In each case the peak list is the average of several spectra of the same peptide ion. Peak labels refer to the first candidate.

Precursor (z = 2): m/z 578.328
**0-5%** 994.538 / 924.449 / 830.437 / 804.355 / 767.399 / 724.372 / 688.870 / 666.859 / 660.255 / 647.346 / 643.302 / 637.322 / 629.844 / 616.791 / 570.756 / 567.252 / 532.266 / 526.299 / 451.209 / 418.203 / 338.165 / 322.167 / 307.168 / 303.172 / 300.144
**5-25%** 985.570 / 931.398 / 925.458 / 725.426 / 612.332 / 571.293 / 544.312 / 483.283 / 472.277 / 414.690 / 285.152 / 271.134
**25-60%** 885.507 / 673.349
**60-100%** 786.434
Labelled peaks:
303.17	y2
544.31	y4
673.35	y5
786.43	y6
885.51	y7
271.13	b3
483.28	b5
612.33	b6
725.43	b7
526.30	y4-H2O
Interpretation: GNVVLELQQR, probability 99%
Modified residues: none; Elemental formula: C49H86N16O16; Explained intensity: 63%; Bond coverage: 6 of 9

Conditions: Sample origin: Zea mays. Fragmentation mode: CID.